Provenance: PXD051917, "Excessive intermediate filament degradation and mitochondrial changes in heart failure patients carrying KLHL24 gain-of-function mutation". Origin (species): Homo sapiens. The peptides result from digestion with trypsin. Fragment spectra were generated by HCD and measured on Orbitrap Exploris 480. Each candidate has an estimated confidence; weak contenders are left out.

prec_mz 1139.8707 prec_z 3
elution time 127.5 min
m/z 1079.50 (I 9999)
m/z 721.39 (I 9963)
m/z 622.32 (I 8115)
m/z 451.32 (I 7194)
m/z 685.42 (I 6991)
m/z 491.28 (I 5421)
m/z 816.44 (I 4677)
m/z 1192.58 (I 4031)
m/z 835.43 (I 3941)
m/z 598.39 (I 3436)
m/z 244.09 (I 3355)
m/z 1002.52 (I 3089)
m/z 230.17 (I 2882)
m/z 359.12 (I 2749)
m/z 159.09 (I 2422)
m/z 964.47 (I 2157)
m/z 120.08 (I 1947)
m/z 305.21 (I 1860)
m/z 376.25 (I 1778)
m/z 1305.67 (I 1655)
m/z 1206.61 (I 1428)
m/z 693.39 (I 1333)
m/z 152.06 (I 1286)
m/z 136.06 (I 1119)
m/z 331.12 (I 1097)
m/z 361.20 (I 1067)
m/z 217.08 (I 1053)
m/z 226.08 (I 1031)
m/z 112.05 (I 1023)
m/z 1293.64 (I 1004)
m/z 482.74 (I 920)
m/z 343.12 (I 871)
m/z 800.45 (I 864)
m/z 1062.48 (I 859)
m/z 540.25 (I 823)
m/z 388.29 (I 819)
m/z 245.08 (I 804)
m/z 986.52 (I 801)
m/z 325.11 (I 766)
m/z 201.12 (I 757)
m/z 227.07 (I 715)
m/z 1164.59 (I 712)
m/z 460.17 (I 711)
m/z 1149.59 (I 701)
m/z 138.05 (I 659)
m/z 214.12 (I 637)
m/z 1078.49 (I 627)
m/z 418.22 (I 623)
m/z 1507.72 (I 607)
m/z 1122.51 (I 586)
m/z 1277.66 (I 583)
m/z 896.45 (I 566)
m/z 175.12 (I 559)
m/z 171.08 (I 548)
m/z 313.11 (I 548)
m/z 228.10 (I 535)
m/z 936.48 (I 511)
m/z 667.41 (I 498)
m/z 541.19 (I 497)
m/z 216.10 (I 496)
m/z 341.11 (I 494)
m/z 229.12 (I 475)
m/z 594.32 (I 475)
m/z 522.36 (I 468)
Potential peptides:
1. [TMTpro]-ADMVNEDLLSDGTSENESGFW[Oxidation]DSFK[TMTpro] [leaning, 70%]
Precursor neutral mass: 3416.590 Da
Fragment matches:
- 120.08: imm. F
- 159.09: imm. W
- 201.12: int. LS
- 214.12: int. VN
- 216.10: int. NE-CO
- 217.08: int. SE
- 226.08: int. NE-H2O
- 227.07: int. ED-H2O
- 229.12: int. DL
- 244.09: int. NE
- 245.08: int. ED
- 305.21: whole tag
- 313.11: int. SEN-H2O
- 331.12: int. SEN
- 341.11: int. NED-H2O
- 359.12: int. NED
- 376.25: b1+
- 451.32: y1+
- 460.17: int. SENE
- 491.28: b2+
- 594.32: a3+
- 598.39: y2+
- 622.32: b3+
- 667.41: y3-H2O+
- 685.42: y3+
- 693.39: a4+
- 721.39: b4+
- 800.45: y4+
- 835.43: b5+
- 936.48: a6+
- 964.47: b6+
- 1002.52: y5+
- 1062.48: b7-NH3+
- 1079.50: b7+
- 1149.59: y6+
- 1164.59: a8+
- 1192.58: b8+
- 1206.61: y7+
- 1293.64: y8+
- 1305.67: b9+
- 1507.72: b11+